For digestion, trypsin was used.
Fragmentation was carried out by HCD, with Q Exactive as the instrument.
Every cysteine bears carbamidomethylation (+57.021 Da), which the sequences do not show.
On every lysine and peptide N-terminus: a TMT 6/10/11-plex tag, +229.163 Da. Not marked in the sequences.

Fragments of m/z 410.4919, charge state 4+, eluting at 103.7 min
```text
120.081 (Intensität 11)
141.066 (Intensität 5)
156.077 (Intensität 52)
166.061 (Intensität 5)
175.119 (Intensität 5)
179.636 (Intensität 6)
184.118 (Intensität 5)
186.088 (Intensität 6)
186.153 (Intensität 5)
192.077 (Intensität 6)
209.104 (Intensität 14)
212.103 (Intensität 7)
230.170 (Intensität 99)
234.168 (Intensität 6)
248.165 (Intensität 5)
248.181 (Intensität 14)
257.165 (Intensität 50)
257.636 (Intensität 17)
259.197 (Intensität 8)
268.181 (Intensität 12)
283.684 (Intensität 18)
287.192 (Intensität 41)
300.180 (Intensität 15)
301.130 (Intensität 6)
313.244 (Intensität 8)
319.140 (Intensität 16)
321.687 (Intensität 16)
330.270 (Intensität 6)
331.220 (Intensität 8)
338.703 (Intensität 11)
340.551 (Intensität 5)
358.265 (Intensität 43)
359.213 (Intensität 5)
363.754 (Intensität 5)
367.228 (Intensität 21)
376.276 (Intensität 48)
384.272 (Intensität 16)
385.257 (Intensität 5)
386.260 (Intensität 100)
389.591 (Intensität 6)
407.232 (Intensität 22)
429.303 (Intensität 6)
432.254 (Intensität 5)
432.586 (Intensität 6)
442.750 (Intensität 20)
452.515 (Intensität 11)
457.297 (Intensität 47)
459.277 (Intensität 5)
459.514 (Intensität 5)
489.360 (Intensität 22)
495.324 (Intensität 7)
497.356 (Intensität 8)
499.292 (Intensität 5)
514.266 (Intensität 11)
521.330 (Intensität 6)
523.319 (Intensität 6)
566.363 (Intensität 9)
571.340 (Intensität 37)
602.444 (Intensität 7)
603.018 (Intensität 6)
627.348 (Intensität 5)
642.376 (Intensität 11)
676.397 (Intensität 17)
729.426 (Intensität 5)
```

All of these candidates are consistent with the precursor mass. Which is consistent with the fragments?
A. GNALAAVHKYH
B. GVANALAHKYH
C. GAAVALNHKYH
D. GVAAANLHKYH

GVANALAHKYH, labeled B. Matched b and y ions by option: 6 for A, 13 for B, 6 for C and 9 for D.

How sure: near certain
Interpreted peaks: y1 = 156.077; internal AN = 186.088; internal AH = 209.104; tag ion = 230.170; a1 = 259.197; b1 = 287.192; y2-H2O = 301.130; y2 = 319.140; y3++ = 338.703; a2 = 358.265; b2 = 386.260; y4++ = 407.232; a3 = 429.303; y5++ = 442.750; b3 = 457.297; internal HK = 495.324; y6++ = 499.292; internal KY = 521.330; internal AHK = 566.363; b4 = 571.340; y9++ = 627.348; b5 = 642.376; y3 = 676.397; internal AHKY = 729.426